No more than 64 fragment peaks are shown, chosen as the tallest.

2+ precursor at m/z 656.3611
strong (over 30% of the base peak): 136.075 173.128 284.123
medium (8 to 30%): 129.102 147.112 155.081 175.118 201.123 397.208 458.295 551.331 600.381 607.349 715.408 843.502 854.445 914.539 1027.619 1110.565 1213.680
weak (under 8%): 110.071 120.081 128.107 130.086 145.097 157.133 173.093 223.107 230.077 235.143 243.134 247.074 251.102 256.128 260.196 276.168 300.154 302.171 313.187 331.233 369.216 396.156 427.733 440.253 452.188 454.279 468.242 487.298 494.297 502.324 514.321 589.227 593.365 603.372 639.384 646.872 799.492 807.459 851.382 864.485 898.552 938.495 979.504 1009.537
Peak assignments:
mz,ion
129.102,y1-H2O
130.086,y1-NH3
136.075,imm Y
147.112,y1
223.107,a2
251.102,b2
260.196,y2
396.156,b3-H2O
458.295,y4
799.492,y7
898.552,y8
First choice: YSYVDLIPTIK (0.99)
PTMs: none
Molecular formula: C63H98N12O18
Calculated mass: 1310.7122 Da
Precursor mass error: -3.5 ppm
Intensity explained: 20%
Bonds covered: 6 of 10
Neutral mass: 1310.708 Da
Residues the ladder does not order: Y1-S2, D5-I7, P8-T9
Probably co-isolated: TVTAMDVVYALK, charge 2, m/z 655.85; its peaks: b2 201.123, b3 302.171, y3 331.233, y4 494.297, y5 593.365, y7 807.459, y8 938.495, y9 1009.537

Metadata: The peptides result from digestion with trypsin. The peptide ions were fragmented by HCD; the mass spectrometer was Orbitrap Exploris 480.